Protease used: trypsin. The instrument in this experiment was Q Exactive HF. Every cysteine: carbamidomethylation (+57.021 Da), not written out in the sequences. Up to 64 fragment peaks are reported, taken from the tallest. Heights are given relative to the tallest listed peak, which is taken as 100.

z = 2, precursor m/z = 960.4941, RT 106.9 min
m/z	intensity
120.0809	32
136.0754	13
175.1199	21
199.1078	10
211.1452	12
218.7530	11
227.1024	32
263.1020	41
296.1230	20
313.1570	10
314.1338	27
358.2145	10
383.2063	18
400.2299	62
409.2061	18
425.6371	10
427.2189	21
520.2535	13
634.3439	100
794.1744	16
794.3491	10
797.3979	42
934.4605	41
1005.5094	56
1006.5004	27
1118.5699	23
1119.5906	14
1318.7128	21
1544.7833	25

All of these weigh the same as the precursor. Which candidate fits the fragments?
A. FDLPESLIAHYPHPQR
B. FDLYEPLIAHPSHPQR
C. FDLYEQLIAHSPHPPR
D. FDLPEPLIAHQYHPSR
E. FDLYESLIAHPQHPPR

Option A. Ion matches (b and y): 10 for A, 4 for B, 3 for C, 4 for D and 4 for E.

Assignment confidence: high, 99%
Peak assignments: 120.0809 F immonium, 136.0754 Y immonium, 175.1199 y1, 199.1078 internal PE-CO, 211.1452 internal LP, 227.1024 internal PE, 263.1020 b2, 296.1230 internal PES-H2O, 314.1338 internal PES, 383.2063 y3-NH3, 400.2299 y3, 427.2189 internal LPES, 520.2535 y4-NH3, 634.3439 y5, 797.3979 y6, 934.4605 y7, 1005.5094 y8, 1118.5699 y9, 1318.7128 y11, 1544.7833 y13